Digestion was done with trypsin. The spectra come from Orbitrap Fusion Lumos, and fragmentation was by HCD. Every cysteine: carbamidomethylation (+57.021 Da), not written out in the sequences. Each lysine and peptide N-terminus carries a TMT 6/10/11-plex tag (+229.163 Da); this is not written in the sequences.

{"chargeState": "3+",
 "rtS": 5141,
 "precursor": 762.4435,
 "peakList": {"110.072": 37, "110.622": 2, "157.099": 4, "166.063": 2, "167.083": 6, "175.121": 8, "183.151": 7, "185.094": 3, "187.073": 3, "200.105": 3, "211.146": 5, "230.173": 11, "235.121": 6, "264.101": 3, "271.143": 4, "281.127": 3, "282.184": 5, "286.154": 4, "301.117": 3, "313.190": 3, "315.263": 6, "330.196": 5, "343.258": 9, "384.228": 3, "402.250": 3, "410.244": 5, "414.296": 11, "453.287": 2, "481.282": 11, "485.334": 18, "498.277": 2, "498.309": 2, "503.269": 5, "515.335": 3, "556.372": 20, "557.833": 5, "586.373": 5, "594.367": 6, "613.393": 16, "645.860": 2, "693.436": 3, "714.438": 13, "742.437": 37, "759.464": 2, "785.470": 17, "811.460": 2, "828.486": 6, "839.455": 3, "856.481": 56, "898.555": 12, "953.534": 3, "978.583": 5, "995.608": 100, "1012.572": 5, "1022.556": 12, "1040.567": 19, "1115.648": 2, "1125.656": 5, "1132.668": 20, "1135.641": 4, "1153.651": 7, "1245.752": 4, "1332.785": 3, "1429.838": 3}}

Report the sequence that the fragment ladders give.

The 3+ precursor at m/z 762.4435 corresponds to a neutral mass of 2284.309 Da.

y-ion series, C-terminus onward, starting at 19.018 (water plus a proton):
y1 175.121: +156.103 = R
y3 402.250: +227.129 = a gap, perhaps A + R, or L/I + N, or Q + V
y4 515.335: +113.085 = L/I
y5 586.373: +71.038 = A
y6 714.438: +128.065 = Q
y7 785.470: +71.032 = A
y8 898.555: +113.085 = L/I
y9 995.608: +97.053 = P
y10 1132.668: +137.060 = H
y11 1245.752: +113.084 = L/I
y12 1332.785: +87.033 = S
y13 1429.838: +97.053 = P
Gap between the last y ion and the whole peptide (MH+): 855.48 = an unread stretch

For the b series, read from the N-terminus and start from a proton (1.007):
b1 343.258: +342.251 = L/I with the terminal +229.16
b2 414.296: +71.038 = A
b3 485.334: +71.038 = A
b4 556.372: +71.038 = A
b5 613.393: +57.021 = G
b6 742.437: +129.044 = E
b7 856.481: +114.044 = N
b8 953.534: +97.053 = P
b9 1040.567: +87.033 = S
b10 1153.651: +113.084 = L/I

What the steps support is LAAAGENPSLHPLAQAL<227.129>R; they leave the rest open. Mass does not tell L from I, so L stands for either.

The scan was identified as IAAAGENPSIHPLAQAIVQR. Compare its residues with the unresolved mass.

227.129: VQ, 227.127 by calculation
The peptide's calculated mass is 2284.285 Da.

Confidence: 99%
What each peak is:
y1 175.121
y3 402.250
y4 515.335
y5 586.373
y6 714.438
y7 785.470
y8 898.555
y9 995.608
y9 2+ 498.309
y10 1132.668
y11 1245.752
y12 1332.785
y13 1429.838
b1 343.258
b2 414.296
b3 485.334
b4 556.372
b5 613.393
b6 742.437
b7 856.481
b8 953.534
b9 1040.567
b10 1153.651
b11 2+ 645.860
y2-NH3 286.154
y9-NH3 978.583
y10-NH3 1115.648
b7-NH3 839.455
b9-H2O 1022.556
b10-H2O 1135.641
a1 315.263
a7 828.486
a9 1012.572
a10 1125.656
int(PS-CO) 157.099
int(PS-H2O) 167.083
int(PL-CO) 183.151
int(PS) 185.094
int(GE) 187.073
int(AQ) 200.105
int(PL) 211.146
int(HP) 235.121
int(AQA) 271.143
int(PLA) 282.184
int(GEN) 301.117
int(LAQ) 313.190
int(LAQA) 384.228
int(PLAQ) 410.244
int(PLAQA) 481.282
int(PLAQAI) 594.367
Imm-H 110.072
cleaved tag 230.173